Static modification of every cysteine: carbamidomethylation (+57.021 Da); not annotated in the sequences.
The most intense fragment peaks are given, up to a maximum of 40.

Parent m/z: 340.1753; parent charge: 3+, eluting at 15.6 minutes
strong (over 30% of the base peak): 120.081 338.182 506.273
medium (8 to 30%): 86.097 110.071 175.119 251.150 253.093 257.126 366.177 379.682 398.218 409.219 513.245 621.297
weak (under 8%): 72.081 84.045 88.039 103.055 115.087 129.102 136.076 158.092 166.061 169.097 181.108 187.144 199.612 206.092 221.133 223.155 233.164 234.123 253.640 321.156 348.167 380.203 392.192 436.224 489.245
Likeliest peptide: FLHDPAYR
Certainty: 99%
Precursor error: +0.8 ppm; Explained intensity: 91%; Cleavages seen: 7 of 7; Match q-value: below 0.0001; Protein: Aminotransferase class V domain-containing protein (SMACR_07302, A0A8S8ZNT8); Residues: 33-40; Organism: Sordaria macrospora
Annotation: 86.10 is imm. L/I, 88.04 is imm. D, 110.07 is imm. H, 120.08 is imm. F, 136.08 is imm. Y, 158.09 is y1-NH3, 169.10 is int. PA, 175.12 is y1, 199.61 is b3^2, 223.16 is int. LH-CO, 233.16 is a2, 251.15 is int. LH, 253.09 is int. HD, 253.64 is y4^2, 257.13 is b4^2, 321.16 is y2-NH3, 338.18 is y2, 366.18 is int. LHD, 379.68 is y6^2, 380.20 is b3-H2O, 392.19 is y3-NH3, 398.22 is b3, 409.22 is y3, 436.22 is y7^2, 489.25 is y4-NH3, 506.27 is y4, 513.25 is b4, 621.30 is y5

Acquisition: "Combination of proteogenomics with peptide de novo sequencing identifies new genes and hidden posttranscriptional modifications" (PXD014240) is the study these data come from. In terms of species, the sample is from Sordaria macrospora. Recorded for this sample: strain: R19027 (wild type); genotype: wild type; genome: PRJNA391581; material: mycelium; time: 7 days; medium: BMM liquid medium; method: trypsin digestion, pH 8. Protease used: trypsin.